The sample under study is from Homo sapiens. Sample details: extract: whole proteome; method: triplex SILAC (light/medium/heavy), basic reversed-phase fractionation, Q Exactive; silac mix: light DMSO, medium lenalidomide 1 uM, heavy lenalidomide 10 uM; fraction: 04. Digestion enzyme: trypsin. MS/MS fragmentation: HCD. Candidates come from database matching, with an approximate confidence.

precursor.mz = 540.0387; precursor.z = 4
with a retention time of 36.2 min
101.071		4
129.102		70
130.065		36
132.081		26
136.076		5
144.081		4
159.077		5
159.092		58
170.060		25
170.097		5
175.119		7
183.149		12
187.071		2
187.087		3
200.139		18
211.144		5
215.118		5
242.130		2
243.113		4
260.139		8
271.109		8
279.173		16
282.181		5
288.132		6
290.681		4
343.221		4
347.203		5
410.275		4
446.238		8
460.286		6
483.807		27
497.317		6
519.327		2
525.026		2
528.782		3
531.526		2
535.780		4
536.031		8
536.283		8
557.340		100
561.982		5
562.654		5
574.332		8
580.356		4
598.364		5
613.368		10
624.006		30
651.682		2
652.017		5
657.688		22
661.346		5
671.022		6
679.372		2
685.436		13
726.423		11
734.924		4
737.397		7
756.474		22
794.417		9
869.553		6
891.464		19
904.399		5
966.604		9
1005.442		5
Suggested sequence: WTGETNDKSTAPIAKPLATR
How sure: firm
Source protein: Polycomb protein SUZ12 (SUZ12, Q15022)
Measured neutral mass: 2156.126 Da
Matched peaks: 175.119: y1, 347.203: y3, 460.286: y4, 557.340: y5, 279.173: y5 2+, 685.436: y6, 343.221: y6 2+, 756.474: y7, 869.553: y8, 966.604: y9, 483.807: y9 2+, 519.327: y10 2+, 613.368: y12 2+, 734.924: y14 2+, 561.982: y16 3+, 624.006: y18 3+, 657.688: y19 3+, 288.132: b2, 260.139: a2, 535.780: parent-NH3 4+, 159.077: internal-TG, 183.149: internal-PI-CO, 187.071: internal-GE, 200.139: internal-AK, 211.144: internal-PI, 282.181: internal-API, 410.275: internal-PIAK, 159.092: imm W, 536.031: parent-NH3 4+ isotope, 536.283: parent-NH3 4+ 2nd isotope